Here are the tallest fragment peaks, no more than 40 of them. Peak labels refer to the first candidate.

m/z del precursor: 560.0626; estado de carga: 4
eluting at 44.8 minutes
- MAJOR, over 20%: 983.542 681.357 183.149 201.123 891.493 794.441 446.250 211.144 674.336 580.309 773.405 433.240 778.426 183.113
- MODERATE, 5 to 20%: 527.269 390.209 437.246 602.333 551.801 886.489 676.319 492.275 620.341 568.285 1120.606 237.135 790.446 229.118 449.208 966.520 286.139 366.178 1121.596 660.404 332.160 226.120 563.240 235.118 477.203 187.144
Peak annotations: y3+ +TNR (390.21); y4+ +H (527.27); y5+ +F (674.34); y6+ +V (773.41); y7+ +L (886.49); y8+ +P (983.54); y8++ (492.28); y9+ +H (1120.61); b5+ (620.34); b7+ +LG (790.45); y8-NH3+ (966.52); y9-H2O++ (551.80); b2-NH3+ (332.16); b5-H2O+ (602.33); internal GVE (286.14); internal EVH (366.18)
Peptide: [Carbamidomethyl]-KYVATLGVEVHPLVFHTNR (0.40); or K[Carbamidomethyl]YVATLGVEVHPLVFHTNR (0.30)
These differ only in where the modification sits.
Neutral mass: 2236.221 Da

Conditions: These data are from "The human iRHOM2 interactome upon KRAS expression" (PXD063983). The specimen is from Homo sapiens. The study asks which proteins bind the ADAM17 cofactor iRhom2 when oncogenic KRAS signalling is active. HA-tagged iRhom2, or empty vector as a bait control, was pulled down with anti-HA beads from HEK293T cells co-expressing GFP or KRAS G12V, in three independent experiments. Protease used: trypsin. Fragmentation was carried out by HCD, with Q Exactive as the instrument.